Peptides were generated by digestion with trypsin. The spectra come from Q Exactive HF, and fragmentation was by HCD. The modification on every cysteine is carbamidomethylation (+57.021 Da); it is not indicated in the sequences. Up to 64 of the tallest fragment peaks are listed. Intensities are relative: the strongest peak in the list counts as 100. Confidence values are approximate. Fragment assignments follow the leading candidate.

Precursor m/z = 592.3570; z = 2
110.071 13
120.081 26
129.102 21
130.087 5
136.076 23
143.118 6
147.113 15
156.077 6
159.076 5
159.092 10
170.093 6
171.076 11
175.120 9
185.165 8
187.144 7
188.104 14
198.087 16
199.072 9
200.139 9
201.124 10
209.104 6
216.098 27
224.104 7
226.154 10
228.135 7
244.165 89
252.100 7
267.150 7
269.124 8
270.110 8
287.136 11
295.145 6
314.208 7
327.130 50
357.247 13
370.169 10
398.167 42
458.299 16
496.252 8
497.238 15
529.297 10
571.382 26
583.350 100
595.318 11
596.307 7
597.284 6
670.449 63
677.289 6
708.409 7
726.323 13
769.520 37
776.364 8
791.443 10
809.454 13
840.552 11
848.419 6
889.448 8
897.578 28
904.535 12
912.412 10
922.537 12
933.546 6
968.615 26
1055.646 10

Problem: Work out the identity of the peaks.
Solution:
- 147.11: y1
- 244.17: y2
- 357.25: y3
- 458.30: y4
- 571.38: y5
- 670.45: y6
- 769.52: y7
- 840.55: y8
- 897.58: y9
- 968.62: y10
- 1055.65: y11
- 216.10: b2
- 287.14: b3
- 129.10: y1-H2O
- 130.09: y1-NH3
- 226.15: y2-H2O
- 198.09: b2-H2O
- 199.07: b2-NH3
- 269.12: b3-H2O
- 270.11: b3-NH3
- 327.13: b4-NH3
- 398.17: b5-NH3
- 496.25: b6-H2O
- 497.24: b6-NH3
- 595.32: b7-H2O
- 596.31: b7-NH3
- 708.41: b8-H2O
- 809.45: b9-H2O
- 922.54: b10-H2O
- 188.10: a2
- 583.35: prec-H2O²⁺
- 159.08: internal SA
- 228.14: internal GAV
- 314.21: internal VIT

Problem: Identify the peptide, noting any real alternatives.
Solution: QSAGAVVITLPK
Chance of being right: 99%

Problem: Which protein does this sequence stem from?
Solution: BOS complex subunit NCLN (F2P81_005658, A0A6A4T3Q2), residues 100 to 111 (other genes whose proteins hold it: 1).

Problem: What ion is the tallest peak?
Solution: The peak at m/z 583.350 belongs to prec-H2O²⁺, i.e. the whole peptide after loss of water.

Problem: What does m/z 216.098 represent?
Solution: The ion at m/z 216.098 is b2, corresponding to the first 2 residues (QS), charge 1+.

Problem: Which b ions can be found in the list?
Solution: b2 and b3.